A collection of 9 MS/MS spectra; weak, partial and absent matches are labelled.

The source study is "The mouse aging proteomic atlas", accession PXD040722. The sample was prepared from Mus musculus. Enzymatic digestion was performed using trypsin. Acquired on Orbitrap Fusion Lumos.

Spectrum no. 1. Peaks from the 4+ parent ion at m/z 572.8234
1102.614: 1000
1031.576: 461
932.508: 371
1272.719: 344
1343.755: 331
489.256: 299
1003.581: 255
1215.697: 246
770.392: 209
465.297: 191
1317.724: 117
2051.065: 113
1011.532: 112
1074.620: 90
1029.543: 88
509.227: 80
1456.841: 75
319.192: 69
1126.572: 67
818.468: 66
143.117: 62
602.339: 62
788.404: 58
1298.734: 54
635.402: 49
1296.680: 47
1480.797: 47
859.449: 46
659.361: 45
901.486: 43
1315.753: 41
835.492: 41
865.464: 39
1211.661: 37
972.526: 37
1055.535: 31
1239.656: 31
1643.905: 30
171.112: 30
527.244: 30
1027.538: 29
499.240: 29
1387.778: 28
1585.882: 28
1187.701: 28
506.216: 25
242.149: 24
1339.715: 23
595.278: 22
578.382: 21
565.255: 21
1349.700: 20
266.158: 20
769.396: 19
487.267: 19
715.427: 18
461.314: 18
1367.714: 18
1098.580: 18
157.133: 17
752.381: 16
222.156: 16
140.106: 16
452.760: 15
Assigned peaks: none made
Peptide candidates: no reliable match
Precursor neutral mass: 2287.264 Da

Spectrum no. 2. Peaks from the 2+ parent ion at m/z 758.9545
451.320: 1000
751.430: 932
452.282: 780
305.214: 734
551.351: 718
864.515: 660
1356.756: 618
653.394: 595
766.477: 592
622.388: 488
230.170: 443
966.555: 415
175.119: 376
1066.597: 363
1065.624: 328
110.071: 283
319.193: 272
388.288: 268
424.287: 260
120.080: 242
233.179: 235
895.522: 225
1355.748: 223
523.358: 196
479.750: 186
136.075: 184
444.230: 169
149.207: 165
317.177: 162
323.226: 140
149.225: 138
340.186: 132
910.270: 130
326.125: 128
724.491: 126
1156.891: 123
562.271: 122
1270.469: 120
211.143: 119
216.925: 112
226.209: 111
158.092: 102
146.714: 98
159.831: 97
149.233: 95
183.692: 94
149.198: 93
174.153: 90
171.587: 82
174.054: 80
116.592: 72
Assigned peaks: 120.080 is imm. F, 305.214 is cleaved tag, 424.287 is a1, 451.320 is y1, 452.282 is b1, 523.358 is a2, 551.351 is b2, 622.388 is b3, 653.394 is y2, 751.430 is b4, 766.477 is y3, 864.515 is b5, 895.522 is y4, 966.555 is y5, 1065.624 is y6, 1066.597 is b6
Peptide candidates:
* [TMTpro]-FVAELW[Oxidation]K[TMTpro]: 90%
Share of listed intensity explained: 59%; Bond coverage: 6 of 6; Precursor neutral mass: 1515.894 Da

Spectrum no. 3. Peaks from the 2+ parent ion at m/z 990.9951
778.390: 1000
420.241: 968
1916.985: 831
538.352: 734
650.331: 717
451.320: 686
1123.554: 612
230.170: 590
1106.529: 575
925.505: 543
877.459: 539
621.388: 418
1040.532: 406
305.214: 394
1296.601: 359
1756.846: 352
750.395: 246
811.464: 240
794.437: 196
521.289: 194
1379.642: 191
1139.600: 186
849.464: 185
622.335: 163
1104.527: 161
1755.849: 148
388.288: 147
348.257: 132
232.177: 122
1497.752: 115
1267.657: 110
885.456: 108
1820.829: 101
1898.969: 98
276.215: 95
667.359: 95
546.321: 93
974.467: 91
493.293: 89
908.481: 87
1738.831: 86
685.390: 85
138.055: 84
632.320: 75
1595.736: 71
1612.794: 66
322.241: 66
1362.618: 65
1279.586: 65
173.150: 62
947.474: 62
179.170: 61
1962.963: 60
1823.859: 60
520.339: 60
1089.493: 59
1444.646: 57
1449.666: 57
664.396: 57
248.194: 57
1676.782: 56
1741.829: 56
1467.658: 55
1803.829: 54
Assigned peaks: 305.214 is cleaved tag, 420.241 is b1, 451.320 is y1, 493.293 is a2, 520.339 is y2-H2O, 521.289 is b2, 538.352 is y2, 621.388 is y3-CH4SO, 622.335 is a3, 632.320 is b3-H2O, 650.331 is b3, 685.390 is y3, 750.395 is a4, 778.390 is b4, 811.464 is y4-CH4SO, 849.464 is a5, 877.459 is b5, 925.505 is y5-CH4SO, 974.467 is b6-H2O, 1040.532 is y6-CH4SO, 1089.493 is b7-NH3, 1104.527 is y6, 1106.529 is b7, 1139.600 is y7-CH4SO, 1267.657 is y8-CH4SO, 1279.586 is b8-NH3, 1296.601 is b8, 1379.642 is b9-CH4SO, 1497.752 is y10-CH4SO
Peptide candidates:
* [TMTpro]-DTEQVDNW[Trp->Kynurenin]M[Oxidation]SK[TMTpro]: 90%
Share of listed intensity explained: 66%; Bond coverage: 9 of 10; Precursor neutral mass: 1979.976 Da

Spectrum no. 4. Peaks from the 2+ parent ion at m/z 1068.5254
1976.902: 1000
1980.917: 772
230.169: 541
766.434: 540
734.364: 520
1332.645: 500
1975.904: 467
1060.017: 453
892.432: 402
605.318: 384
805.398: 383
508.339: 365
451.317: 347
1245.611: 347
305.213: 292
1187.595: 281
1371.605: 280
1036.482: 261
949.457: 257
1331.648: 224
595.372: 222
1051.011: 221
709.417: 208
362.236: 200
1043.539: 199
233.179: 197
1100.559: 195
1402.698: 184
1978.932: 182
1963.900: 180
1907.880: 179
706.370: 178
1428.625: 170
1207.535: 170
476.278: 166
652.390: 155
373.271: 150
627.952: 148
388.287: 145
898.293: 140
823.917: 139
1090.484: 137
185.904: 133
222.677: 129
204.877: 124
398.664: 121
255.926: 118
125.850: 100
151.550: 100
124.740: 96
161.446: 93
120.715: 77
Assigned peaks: 305.213 is cleaved tag, 362.236 is b1, 451.317 is y1, 476.278 is b3, 508.339 is y2, 595.372 is y3, 605.318 is b4, 652.390 is y4, 706.370 is a5, 709.417 is y5, 734.364 is b5, 766.434 is y6, 805.398 is b6, 892.432 is b7, 949.457 is b8, 1036.482 is b9, 1043.539 is y9, 1060.017 is parent-NH3++, 1100.559 is y10, 1187.595 is y11, 1207.535 is b12, 1331.648 is y13, 1402.698 is y14
Peptide candidates:
* [TMTpro]-GGGEEASGSGGGYGGGSGK[TMTpro]: 99%
Share of listed intensity explained: 49%; Bond coverage: 16 of 18; Precursor neutral mass: 2135.036 Da; Termini: one end was not made by the enzyme

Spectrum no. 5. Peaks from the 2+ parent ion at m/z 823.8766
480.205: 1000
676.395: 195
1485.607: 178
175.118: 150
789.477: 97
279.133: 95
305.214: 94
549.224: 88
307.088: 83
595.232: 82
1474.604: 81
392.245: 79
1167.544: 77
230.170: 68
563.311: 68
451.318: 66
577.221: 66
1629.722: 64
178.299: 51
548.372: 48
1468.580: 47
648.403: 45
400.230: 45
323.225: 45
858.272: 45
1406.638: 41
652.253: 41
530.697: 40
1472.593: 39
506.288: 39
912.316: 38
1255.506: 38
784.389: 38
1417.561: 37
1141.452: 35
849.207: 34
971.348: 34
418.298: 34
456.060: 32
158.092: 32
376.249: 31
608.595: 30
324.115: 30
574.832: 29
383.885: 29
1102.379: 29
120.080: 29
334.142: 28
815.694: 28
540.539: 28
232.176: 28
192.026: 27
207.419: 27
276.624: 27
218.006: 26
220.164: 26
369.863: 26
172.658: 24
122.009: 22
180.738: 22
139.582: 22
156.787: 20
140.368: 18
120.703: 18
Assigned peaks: 158.092 is y1-NH3, 175.118 is y1, 305.214 is cleaved tag, 307.088 is y2-NH3, 324.115 is y2, 392.245 is b1, 480.205 is y4, 506.288 is b2, 563.311 is b3, 595.232 is y5, 648.403 is a4, 652.253 is y6, 676.395 is b4, 789.477 is b5, 858.272 is y8, 971.348 is y9, 1141.452 is y11, 1167.544 is b9, 1255.506 is y12
Peptide candidates:
* [+304.2071]-SNGLIC[+45.9877]GGN[+0.9840]GVC[+45.9877]R: 90%
Precursor neutral mass: 1645.739 Da

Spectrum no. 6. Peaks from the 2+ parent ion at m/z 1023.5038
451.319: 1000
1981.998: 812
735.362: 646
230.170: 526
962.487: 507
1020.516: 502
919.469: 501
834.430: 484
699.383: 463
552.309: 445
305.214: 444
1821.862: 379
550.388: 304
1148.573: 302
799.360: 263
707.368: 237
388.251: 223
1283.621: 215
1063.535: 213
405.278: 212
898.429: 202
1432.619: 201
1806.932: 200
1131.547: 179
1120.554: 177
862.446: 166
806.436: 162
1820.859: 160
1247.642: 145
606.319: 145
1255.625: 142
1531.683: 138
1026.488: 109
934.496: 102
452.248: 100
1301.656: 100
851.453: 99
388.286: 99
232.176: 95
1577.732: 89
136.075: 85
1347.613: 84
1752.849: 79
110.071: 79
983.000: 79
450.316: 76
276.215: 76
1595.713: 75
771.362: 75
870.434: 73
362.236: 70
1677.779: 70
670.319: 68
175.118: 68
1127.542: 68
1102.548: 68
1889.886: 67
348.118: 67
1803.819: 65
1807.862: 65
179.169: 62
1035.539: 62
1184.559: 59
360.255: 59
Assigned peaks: 136.075 is imm. Y, 305.214 is cleaved tag, 451.319 is y1, 452.248 is b1, 550.388 is y2, 606.319 is b2-CH4SO, 670.319 is b2, 699.383 is y3, 735.362 is b3-CH4SO, 771.362 is a3, 799.360 is b3, 834.430 is b4-CH4SO, 862.446 is y4, 870.434 is a4, 898.429 is b4, 919.469 is y5, 962.487 is b5-CH4SO, 1020.516 is y6, 1026.488 is b5, 1063.535 is b6-CH4SO, 1120.554 is b7-CH4SO, 1127.542 is b6, 1131.547 is y7-NH3, 1148.573 is y7, 1184.559 is b7, 1247.642 is y8, 1283.621 is b8-CH4SO, 1347.613 is b8, 1432.619 is b9-CH4SO, 1531.683 is b10-CH4SO, 1577.732 is y10-NH3
Peptide candidates:
* [+304.2071]-M[+15.9949]W[+31.9898]EVQTGYC[+45.9877]VK[+304.2071]: 40%
Precursor neutral mass: 2044.993 Da

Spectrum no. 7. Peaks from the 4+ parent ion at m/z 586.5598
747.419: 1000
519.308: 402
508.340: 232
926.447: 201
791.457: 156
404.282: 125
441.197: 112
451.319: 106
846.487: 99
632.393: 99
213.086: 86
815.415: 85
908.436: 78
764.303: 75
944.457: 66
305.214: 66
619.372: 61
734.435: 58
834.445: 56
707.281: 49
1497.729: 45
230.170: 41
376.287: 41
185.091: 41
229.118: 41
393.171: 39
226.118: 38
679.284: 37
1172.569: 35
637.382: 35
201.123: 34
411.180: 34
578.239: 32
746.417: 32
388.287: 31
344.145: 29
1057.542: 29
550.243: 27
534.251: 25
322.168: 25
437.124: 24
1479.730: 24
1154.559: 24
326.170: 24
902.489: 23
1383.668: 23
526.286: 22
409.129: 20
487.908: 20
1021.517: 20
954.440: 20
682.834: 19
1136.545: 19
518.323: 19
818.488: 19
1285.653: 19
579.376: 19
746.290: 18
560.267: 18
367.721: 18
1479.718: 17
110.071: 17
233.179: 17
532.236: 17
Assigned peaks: 185.091 is PD-CO internal, 201.123 is DI-CO internal, 213.086 is PD internal, 229.118 is DI internal, 305.214 is cleaved tag, 326.170 is PDL internal, 344.145 is DID internal, 367.721 is y4++, 376.287 is a1, 404.282 is b1, 437.124 is E[Cation:Al]GPE internal, 441.197 is PDLD internal, 451.319 is y1, 508.340 is y2, 519.308 is b2, 619.372 is y3-H2O, 632.393 is b3, 637.382 is y3, 707.281 is PDLDIE[Cation:Al] internal, 734.435 is y4, 747.419 is b4, 791.457 is y5, 818.488 is a5, 846.487 is b5, 926.447 is y6-H2O, 944.457 is y6, 1057.542 is y7, 1154.559 is y8-H2O, 1172.569 is y8, 1285.653 is y9, 1479.718 is y11-H2O, 1497.729 is y11
Peptide candidates:
* [TMTpro]-VDIDVPDLDIEGPEGK[TMTpro] + an aluminium ion in place of three protons (+23.958 Da) (site open): 90%
Precursor neutral mass: 2342.210 Da

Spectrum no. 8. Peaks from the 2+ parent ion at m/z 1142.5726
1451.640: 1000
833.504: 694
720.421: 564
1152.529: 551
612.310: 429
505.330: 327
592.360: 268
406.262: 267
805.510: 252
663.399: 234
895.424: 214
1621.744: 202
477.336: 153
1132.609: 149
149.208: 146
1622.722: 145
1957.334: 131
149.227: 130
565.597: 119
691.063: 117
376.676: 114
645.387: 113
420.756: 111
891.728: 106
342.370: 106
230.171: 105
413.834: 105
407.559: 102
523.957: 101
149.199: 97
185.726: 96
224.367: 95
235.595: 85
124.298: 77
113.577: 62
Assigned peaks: 406.262 is b1, 477.336 is a2, 505.330 is b2, 592.360 is b3, 612.310 is y6, 645.387 is b4-H2O, 663.399 is b4, 720.421 is b5, 805.510 is a6, 833.504 is b6, 895.424 is y9, 1132.609 is b9, 1152.529 is y12, 1451.640 is y15, 1621.744 is y17
Peptide candidates:
* [TMTpro]-TVSAGIP[Oxidation]GEP[Oxidation]GSPGEP[Oxidation]GPP[Oxidation]GR: 35%
Precursor neutral mass: 2283.131 Da

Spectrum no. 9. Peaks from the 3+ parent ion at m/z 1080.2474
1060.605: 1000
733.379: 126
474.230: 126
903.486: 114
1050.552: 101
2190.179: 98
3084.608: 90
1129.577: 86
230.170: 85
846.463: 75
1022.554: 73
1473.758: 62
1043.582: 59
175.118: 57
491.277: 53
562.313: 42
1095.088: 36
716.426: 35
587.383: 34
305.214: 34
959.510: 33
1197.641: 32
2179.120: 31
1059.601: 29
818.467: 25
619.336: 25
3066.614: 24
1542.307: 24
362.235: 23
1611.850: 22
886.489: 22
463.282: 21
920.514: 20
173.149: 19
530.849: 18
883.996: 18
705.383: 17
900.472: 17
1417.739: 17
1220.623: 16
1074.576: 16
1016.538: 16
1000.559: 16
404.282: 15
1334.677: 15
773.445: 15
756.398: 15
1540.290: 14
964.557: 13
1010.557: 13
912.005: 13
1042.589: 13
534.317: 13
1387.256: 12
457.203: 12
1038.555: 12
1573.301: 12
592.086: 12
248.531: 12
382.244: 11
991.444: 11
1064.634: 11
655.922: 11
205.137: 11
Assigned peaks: 175.118 is y1, 305.214 is cleaved tag, 362.235 is b1, 457.203 is y4-NH3, 463.282 is a2, 474.230 is y4, 491.277 is b2, 534.317 is a3, 562.313 is b3, 587.383 is K[TMTpro]GP internal, 619.336 is b4, 705.383 is a5, 716.426 is P[Oxidation]GP[Oxidation]K[TMTpro] internal, 733.379 is b5, 773.445 is P[Oxidation]GP[Oxidation]K[TMTpro]G internal, 818.467 is a6, 846.463 is b6, 886.489 is PGK[TMTpro]P[Oxidation]GE internal, 903.486 is b7, 912.005 is b13++, 1022.554 is a8, 1042.589 is y7-H2O, 1043.582 is y7-NH3, 1050.552 is b8, 1060.605 is y7, 1074.576 is parent-NH3+++, 1095.088 is y16++, 1129.577 is b18-H2O++, 1220.623 is b10, 1473.758 is y12, 2179.120 is b17
Peptide candidates:
* [TMTpro]-GEAGNIGFP[Oxidation]GP[Oxidation]K[TMTpro]GPSGDPGK[TMTpro]P[Oxidation]GER: 75%
Precursor neutral mass: 3237.720 Da